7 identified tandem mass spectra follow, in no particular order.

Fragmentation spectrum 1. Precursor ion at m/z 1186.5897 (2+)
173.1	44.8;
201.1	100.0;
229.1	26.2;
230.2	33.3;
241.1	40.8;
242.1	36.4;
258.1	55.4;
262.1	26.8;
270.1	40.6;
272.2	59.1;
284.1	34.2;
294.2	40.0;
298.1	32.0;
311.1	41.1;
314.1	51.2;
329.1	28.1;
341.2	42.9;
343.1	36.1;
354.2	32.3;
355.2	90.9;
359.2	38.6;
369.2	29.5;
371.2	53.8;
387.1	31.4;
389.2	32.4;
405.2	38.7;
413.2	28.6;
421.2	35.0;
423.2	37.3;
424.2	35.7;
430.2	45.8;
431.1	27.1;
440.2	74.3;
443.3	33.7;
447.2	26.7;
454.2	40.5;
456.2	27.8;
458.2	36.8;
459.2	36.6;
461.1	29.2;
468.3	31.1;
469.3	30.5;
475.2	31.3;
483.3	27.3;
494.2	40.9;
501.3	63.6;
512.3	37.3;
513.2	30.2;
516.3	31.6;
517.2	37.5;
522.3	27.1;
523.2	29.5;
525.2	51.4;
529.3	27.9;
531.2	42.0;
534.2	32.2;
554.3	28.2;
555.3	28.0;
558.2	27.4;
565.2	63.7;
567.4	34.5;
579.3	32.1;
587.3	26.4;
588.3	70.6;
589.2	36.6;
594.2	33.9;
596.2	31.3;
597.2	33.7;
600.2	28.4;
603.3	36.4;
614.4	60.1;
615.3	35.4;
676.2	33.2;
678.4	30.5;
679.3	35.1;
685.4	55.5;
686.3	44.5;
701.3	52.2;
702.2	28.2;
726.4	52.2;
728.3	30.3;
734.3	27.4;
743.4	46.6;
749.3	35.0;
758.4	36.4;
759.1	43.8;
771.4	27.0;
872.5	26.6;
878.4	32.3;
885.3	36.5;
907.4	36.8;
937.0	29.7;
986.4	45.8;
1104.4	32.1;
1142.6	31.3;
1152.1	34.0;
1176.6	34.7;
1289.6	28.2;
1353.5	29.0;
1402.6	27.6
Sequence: TAISLQEYLFEQAEAIAAEM(ox)K
Match confidence: very high
Alternative assignments: none close
Backbone bonds with an ion: 12 of 20
Order not fixed by the main ion series: T1-A2, I3-Q6, F10-A13, M20-K21
Peaks accounted for: 355.2 -> b4-H2O+; 565.2 -> y5+; 614.4 -> b6+; 258.1 -> a3+; 726.4 -> b7-NH3+; 743.4 -> b7+; 173.1 -> b2+; 494.2 -> y4+; 294.2 -> y2+; 423.2 -> y3+; 749.3 -> y7+; 878.4 -> y8+; 468.3 -> b5-H2O+; 678.4 -> y6+; 1353.5 -> y12+; 734.3 -> y13++

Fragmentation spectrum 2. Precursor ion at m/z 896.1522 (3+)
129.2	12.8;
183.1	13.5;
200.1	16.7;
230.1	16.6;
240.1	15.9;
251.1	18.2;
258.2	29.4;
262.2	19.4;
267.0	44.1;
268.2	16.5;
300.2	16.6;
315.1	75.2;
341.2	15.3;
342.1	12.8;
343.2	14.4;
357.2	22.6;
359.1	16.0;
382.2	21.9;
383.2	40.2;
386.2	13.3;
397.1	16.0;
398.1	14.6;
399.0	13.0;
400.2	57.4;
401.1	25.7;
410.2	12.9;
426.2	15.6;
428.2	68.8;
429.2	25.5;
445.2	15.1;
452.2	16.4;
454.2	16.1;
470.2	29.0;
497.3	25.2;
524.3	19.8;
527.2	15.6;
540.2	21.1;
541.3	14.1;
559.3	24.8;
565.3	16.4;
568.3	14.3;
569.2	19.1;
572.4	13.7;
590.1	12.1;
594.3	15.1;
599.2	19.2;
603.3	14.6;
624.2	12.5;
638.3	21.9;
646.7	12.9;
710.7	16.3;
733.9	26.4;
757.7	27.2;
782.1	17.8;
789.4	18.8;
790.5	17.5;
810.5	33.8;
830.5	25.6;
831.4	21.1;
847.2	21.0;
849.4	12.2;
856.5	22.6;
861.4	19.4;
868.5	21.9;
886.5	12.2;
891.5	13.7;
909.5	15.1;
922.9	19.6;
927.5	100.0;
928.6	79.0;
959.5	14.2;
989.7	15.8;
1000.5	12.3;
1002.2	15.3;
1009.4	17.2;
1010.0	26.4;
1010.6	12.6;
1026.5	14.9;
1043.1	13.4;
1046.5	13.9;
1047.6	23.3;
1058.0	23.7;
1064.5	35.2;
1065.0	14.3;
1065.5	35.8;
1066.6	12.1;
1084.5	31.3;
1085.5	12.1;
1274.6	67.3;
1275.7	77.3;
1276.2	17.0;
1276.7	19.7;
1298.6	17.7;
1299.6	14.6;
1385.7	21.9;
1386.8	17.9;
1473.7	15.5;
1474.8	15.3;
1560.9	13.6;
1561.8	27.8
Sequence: AGADIIQTEGAVSAQPIHPGTLGLIEK
Match confidence: very high
Alternative assignments: none close
Backbone bonds with an ion: 11 of 26
Order not fixed by the main ion series: A1-A3, I6-Q7, E9-V12, A14-Q15, P16-H18, G20-L22, G23-K27
Peaks accounted for: 927.5 -> y9+; 315.1 -> b4+; 428.2 -> b5+; 1274.6 -> y12+; 1064.5 -> y10+ or b22++; 1084.5 -> b23-H2O++ or b23-NH3++; 1010.0 -> y20++; 830.5 -> y8+; 429.2 -> b5+ 13C; 559.3 -> y5+; 1047.6 -> y10-NH3+; 1385.7 -> y13-NH3+; 1386.8 -> y13-NH3+ 13C; 200.1 -> b3+; 1473.7 -> y14+; 1474.8 -> y14+ 13C; 909.5 -> y9-H2O+; 959.5 -> y19++; 1560.9 -> y15+; 410.2 -> b5-H2O+; 129.2 -> b2+ or y1-H2O+

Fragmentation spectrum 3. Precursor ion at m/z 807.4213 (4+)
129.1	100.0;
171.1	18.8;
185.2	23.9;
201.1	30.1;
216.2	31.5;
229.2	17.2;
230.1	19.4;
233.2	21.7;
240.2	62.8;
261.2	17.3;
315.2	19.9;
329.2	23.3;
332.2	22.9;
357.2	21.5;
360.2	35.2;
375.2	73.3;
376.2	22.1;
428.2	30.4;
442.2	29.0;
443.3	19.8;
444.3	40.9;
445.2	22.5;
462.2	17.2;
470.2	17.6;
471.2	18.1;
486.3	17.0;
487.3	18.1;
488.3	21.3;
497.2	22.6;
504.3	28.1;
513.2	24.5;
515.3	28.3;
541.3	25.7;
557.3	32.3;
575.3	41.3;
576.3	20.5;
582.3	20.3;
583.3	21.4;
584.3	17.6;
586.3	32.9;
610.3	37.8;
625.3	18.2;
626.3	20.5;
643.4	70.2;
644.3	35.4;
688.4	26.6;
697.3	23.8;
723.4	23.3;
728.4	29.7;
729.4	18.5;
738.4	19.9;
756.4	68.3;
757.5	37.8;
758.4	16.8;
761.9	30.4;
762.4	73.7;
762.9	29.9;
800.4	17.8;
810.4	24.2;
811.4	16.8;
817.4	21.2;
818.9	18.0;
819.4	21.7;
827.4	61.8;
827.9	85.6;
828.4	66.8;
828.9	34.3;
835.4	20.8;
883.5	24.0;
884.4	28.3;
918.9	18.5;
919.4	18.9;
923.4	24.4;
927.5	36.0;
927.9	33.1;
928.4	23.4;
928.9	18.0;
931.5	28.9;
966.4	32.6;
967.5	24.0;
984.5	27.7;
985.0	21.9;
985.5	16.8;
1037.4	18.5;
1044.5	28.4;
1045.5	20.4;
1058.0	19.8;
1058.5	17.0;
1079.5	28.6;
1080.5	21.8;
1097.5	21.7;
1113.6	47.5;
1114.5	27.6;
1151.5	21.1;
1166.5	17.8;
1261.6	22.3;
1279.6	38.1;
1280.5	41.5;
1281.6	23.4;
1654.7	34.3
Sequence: SKVEAAGIQTGAFLAEPFDHLINELAEKDI
Match confidence: very high
Alternative assignments: none close
Backbone bonds with an ion: 17 of 29
Order not fixed by the main ion series: S1-K2, T10-A12, F13-L14, A15-L21, K28-I30
Peaks accounted for: 375.2 -> y3+; 643.4 -> b7+; 756.4 -> b8+; 1113.6 -> b12+; 575.3 -> y5+; 444.3 -> b4+; 757.5 -> b8+ 13C; 927.5 -> y16++; 644.3 -> b7+ 13C; 586.3 -> b6+; 557.3 -> b12++ or y5-H2O+; 216.2 -> b2+; 931.5 -> y8+; 1044.5 -> y9+; 515.3 -> b5+; 884.4 -> b9+; 504.3 -> y4+; 1114.5 -> b12+ 13C; 688.4 -> y6+; 497.2 -> b5-H2O+; 376.2 -> y3+ 13C; 357.2 -> y3-H2O+; 817.4 -> y7+; 576.3 -> y5+ 13C; 626.3 -> b7-NH3+; 1045.5 -> y9+ 13C; 738.4 -> b8-H2O+; 315.2 -> b3+; 625.3 -> b7-H2O+; 487.3 -> y4-NH3+ or a5+; 800.4 -> y7-NH3+; 229.2 -> y2-H2O+; 486.3 -> y4-H2O+

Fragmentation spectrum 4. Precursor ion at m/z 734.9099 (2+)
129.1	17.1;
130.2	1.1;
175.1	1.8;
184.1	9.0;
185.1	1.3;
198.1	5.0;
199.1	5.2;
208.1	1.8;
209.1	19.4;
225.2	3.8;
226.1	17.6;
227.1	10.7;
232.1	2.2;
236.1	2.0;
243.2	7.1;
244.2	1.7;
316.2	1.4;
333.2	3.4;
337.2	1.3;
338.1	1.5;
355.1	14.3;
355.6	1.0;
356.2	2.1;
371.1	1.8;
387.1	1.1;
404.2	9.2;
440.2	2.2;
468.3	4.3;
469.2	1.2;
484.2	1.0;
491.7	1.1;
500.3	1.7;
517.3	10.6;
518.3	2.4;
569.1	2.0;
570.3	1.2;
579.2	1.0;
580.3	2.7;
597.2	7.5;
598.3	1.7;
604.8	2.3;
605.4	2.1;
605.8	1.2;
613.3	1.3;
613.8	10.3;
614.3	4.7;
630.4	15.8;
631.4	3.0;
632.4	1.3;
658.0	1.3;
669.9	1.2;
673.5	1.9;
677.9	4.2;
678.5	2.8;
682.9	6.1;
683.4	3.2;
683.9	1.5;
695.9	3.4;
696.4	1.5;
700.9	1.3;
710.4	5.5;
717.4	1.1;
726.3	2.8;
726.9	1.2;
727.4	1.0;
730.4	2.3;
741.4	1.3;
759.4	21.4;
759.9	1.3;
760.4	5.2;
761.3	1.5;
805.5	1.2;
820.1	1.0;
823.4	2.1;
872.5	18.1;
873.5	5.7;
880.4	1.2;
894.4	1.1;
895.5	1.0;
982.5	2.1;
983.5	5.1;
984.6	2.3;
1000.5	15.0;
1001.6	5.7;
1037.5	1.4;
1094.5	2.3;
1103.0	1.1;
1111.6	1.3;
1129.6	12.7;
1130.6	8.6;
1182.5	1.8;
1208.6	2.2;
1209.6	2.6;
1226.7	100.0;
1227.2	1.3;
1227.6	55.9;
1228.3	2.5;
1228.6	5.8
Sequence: NKPEQLEIIATGR
Match confidence: very high
Alternative assignments: none close
Backbone bonds with an ion: 11 of 12
Order not fixed by the main ion series: G12-R13
Peaks accounted for: 1226.7 -> y11+; 759.4 -> y7+; 872.5 -> y8+; 226.1 -> b2-NH3+; 630.4 -> y6+; 1000.5 -> y9+; 1129.6 -> y10+; 517.3 -> y5+; 613.8 -> y11++; 404.2 -> y4+; 1130.6 -> y10+ 13C; 597.2 -> b5+; 243.2 -> b2+; 1001.6 -> y9+ 13C; 873.5 -> y8+ 13C; 710.4 -> b6+; 983.5 -> y9-NH3+; 677.9 -> y12++; 225.2 -> b2-H2O+; 333.2 -> y3+; 631.4 -> y6+ 13C; 580.3 -> b5-NH3+; 518.3 -> y5+ 13C; 984.6 -> y9-NH3+ 13C; 604.8 -> y11-H2O++; 1208.6 -> y11-H2O+; 232.1 -> y2+; 982.5 -> y9-H2O+; 598.3 -> b5+ 13C

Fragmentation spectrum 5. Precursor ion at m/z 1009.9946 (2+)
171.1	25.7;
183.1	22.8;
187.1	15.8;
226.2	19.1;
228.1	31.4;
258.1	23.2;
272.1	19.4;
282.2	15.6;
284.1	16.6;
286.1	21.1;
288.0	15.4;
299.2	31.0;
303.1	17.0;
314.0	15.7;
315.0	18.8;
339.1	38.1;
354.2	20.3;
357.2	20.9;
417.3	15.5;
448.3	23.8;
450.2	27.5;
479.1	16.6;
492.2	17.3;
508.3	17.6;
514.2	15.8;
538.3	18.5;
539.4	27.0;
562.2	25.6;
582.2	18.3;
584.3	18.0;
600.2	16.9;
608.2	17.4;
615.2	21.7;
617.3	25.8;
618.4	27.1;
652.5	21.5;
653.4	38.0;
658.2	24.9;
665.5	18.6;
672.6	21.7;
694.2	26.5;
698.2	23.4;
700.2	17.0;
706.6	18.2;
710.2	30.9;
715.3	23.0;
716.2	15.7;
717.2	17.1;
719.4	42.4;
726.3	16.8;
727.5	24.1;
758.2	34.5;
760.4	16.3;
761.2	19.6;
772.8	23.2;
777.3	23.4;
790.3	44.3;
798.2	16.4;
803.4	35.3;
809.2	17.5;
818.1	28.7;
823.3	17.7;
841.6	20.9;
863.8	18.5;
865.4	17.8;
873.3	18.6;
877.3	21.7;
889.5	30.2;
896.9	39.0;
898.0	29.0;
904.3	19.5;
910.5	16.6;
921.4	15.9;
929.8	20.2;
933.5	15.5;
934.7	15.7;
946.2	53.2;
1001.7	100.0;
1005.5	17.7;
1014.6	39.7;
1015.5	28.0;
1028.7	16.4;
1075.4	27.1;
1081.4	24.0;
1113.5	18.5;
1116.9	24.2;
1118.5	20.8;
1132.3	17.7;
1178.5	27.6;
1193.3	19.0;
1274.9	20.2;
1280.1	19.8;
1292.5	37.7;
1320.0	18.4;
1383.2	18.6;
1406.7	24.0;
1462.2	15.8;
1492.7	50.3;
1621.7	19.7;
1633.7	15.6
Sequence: AGVAVESINC(cam)EVATSNEIR
Match confidence: very high
Alternative assignments: none close
Backbone bonds with an ion: 13 of 18
Order not fixed by the main ion series: A1-G2, S7-I8, C10-E11, S15-N16, I18-R19
Peaks accounted for: 946.2 -> y17++; 1492.7 -> y13+; 790.3 -> y7+; 719.4 -> y6+; 1292.5 -> y11+; 228.1 -> b3+; 299.2 -> b4+; 889.5 -> y8+; 1178.5 -> y10+; 618.4 -> y5+; 727.5 -> b8+; 841.6 -> b9+; 1621.7 -> y14+; 1113.5 -> b11-NH3+; 600.2 -> y5-H2O+; 514.2 -> y4-NH3+; 417.3 -> y3+; 288.0 -> y2+

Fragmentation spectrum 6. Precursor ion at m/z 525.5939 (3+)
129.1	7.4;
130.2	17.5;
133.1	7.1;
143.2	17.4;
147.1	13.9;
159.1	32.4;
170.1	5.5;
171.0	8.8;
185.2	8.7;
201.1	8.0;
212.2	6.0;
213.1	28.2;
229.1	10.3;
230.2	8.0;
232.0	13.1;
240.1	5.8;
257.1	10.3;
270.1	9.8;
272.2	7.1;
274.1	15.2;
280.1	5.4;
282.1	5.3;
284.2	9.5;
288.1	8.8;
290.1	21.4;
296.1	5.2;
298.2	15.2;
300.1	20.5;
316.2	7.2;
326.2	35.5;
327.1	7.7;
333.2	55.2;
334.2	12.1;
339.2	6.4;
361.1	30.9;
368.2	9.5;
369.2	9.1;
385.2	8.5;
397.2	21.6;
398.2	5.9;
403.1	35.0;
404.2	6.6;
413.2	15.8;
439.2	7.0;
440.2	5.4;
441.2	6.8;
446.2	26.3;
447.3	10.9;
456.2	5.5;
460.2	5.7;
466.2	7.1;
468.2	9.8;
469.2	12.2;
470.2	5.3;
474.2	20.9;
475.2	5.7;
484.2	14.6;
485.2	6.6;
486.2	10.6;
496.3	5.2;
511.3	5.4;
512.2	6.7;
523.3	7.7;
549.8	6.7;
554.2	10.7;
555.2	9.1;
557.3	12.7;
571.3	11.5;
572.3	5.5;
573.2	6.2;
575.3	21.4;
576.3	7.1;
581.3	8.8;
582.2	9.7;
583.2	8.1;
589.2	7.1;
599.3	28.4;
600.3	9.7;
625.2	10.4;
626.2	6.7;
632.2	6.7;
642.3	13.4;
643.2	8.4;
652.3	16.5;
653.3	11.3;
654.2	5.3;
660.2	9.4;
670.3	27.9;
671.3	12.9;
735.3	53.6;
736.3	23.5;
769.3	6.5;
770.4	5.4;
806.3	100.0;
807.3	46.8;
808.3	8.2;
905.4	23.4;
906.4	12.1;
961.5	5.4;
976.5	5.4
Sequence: WSPDLAVAC(cam)ELWK
Match confidence: very high
Alternative assignments: none close
Backbone bonds with an ion: 10 of 12
Order not fixed by the main ion series: W1-S2, P3-D4
Peaks accounted for: 806.3 -> y6+; 333.2 -> y2+; 735.3 -> y5+; 807.3 -> y6+ 13C; 159.1 -> imm. W; 599.3 -> b5+; 670.3 -> b6+; 446.2 -> y3+; 736.3 -> y5+ 13C; 905.4 -> y7+; 575.3 -> y4+; 652.3 -> b6-H2O+; 274.1 -> b2+; 147.1 -> y1+; 671.3 -> b6+ 13C; 557.3 -> y4-H2O+; 906.4 -> y7+ 13C; 571.3 -> a5+; 447.3 -> y3+ 13C; 486.2 -> b4+; 600.3 -> b5+ 13C; 368.2 -> y5++; 288.1 -> y4++; 385.2 -> b7++; 316.2 -> y2-NH3+; 576.3 -> y4+ 13C; 769.3 -> b7+; 976.5 -> y8+

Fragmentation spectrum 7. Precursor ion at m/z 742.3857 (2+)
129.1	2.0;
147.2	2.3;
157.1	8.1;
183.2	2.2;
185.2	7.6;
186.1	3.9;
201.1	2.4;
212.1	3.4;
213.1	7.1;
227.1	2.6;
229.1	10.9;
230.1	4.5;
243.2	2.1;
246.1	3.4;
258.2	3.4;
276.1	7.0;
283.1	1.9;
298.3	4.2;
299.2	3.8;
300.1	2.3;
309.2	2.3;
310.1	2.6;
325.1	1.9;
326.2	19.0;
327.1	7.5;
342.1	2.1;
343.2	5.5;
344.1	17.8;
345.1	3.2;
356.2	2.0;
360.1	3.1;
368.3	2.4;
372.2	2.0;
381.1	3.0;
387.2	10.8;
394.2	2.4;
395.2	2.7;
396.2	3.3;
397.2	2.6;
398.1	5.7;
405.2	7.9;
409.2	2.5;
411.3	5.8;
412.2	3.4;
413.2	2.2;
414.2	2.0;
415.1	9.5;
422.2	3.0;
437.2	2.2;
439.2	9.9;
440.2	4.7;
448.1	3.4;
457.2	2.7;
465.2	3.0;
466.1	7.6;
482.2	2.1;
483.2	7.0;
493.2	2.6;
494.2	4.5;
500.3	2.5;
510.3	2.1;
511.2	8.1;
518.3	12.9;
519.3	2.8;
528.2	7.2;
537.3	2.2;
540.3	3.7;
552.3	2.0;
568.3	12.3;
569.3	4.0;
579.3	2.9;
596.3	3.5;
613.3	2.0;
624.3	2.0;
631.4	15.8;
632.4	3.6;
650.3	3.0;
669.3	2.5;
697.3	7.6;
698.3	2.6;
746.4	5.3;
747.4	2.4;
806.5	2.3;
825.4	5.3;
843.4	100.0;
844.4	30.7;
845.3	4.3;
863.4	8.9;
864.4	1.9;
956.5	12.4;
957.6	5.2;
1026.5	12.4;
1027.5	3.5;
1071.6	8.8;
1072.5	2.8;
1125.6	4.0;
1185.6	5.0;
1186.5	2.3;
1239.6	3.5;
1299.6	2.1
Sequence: IANNDIPDILEEK
Match confidence: very high
Alternative assignments: none close
Backbone bonds with an ion: 11 of 12
Order not fixed by the main ion series: I1-A2
Peaks accounted for: 843.4 -> y7+; 844.4 -> y7+ 13C; 631.4 -> y5+; 518.3 -> y4+; 956.5 -> y8+; 387.2 -> y3-H2O+; 1071.6 -> y9+; 511.2 -> b5-NH3+; 157.1 -> a2+; 405.2 -> y3+; 185.2 -> b2+; 528.2 -> b5+; 276.1 -> y2+; 746.4 -> y6+; 957.6 -> y8+ 13C; 1185.6 -> y10+; 632.4 -> y5+ 13C; 258.2 -> y2-H2O+; 396.2 -> b4-NH3+; 650.3 -> y11++; 1072.5 -> y9+ 13C; 519.3 -> y4+ 13C; 395.2 -> b4-H2O+; 747.4 -> y6+ 13C; 147.2 -> y1+; 1186.5 -> y10+ 13C; 510.3 -> b5-H2O+; 1299.6 -> y11+; 129.1 -> y1-H2O+; 624.3 -> b6-NH3+

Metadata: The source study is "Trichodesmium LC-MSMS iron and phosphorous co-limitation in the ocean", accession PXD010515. The sample comes from Trichodesmium erythraeum IMS101. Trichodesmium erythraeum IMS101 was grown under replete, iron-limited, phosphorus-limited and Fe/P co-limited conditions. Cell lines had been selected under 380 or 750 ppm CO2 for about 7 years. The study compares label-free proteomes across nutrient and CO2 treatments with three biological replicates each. Recorded for this sample: strain: IMS101. Enzyme: trypsin. MS/MS acquired on Orbitrap Fusion. Fragments were measured at unit resolution, so match them within 0.5 m/z.